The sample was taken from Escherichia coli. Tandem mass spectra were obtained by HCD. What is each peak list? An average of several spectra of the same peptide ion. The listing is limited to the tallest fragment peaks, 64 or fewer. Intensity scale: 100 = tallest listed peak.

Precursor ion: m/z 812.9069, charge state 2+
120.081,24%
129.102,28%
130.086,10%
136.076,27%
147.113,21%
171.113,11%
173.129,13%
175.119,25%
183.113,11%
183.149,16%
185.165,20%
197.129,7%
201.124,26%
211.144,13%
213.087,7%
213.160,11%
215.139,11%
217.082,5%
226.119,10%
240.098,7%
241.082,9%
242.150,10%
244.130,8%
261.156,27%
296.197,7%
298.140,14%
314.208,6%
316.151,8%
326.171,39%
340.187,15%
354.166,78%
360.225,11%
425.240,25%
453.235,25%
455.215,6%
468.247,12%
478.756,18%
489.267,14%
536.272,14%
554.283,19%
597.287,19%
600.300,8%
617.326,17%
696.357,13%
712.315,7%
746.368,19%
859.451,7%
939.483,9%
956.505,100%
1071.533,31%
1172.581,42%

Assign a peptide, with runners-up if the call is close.
Q[Gln->pyro-Glu]EIVTDPLEQEVNK
Posterior probability: 0.99

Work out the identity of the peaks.
y1: 147.113
y2: 261.156
y3: 360.225
y4: 489.267
y5: 617.326
y6: 746.368
y7: 859.451
y8: 956.505
y8++: 478.756
y9: 1071.533
y9++: 536.272
y10: 1172.581
b2: 241.082
b3: 354.166
b4: 453.235
b5: 554.283
y1-H2O: 129.102
y1-NH3: 130.086
y2-NH3: 244.130
y5-NH3: 600.300
y8-NH3: 939.483
a2: 213.087
a3: 326.171
a4: 425.240
internal VT-CO: 173.129
internal VT-H2O: 183.113
internal PL-CO: 183.149
internal IV-CO: 185.165
internal VT: 201.124
internal PL: 211.144
internal IV: 213.160
internal TD: 217.082
internal IVT-H2O: 296.197
internal VTD-H2O: 298.140
internal IVT: 314.208
internal VTD: 316.151
internal PLE: 340.187
internal DPLE: 455.215
internal PLEQ: 468.247
internal PLEQE: 597.287
internal PLEQEV: 696.357

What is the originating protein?
NADH-quinone oxidoreductase subunit B (nuoB, P0AFC7), residues 22 to 35.

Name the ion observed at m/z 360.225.
m/z 360.225 is due to y3, that is, the last 3 residues (VNK), charge 1+.